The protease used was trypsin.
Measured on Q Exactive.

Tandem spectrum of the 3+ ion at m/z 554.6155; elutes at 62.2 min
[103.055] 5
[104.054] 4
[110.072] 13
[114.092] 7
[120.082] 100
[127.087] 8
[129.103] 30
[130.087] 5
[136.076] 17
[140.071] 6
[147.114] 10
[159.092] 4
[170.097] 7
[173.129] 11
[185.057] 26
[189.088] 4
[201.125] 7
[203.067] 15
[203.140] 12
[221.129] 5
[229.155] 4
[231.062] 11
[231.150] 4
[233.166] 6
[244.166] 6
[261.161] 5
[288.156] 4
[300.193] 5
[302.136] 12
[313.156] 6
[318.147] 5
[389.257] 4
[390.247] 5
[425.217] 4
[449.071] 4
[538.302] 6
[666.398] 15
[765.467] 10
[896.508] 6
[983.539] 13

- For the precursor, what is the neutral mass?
  Neutral mass: 1660.825 Da; formula: (m/z − 1.00728) × 3.

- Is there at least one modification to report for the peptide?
  No modification to report.

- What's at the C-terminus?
  It is lysine (K).

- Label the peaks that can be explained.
  y1+ at 147.114, y3+ at 390.247, y5+ at 666.398, y6+ at 765.467, y7+ at 896.508, y8+ at 983.539, b2+ at 231.062, y1-H2O+ at 129.103, y1-NH3+ at 130.087, a2+ at 203.067, internal SL-CO at 173.129, internal TS at 189.088, internal SL at 201.125, internal SLS at 288.156, internal SMV at 318.147, imm(M) at 104.054, imm(F) at 120.082, imm(Y) at 136.076

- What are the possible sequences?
  DDFTSLSMVLYSRK
Probability correct: 0.99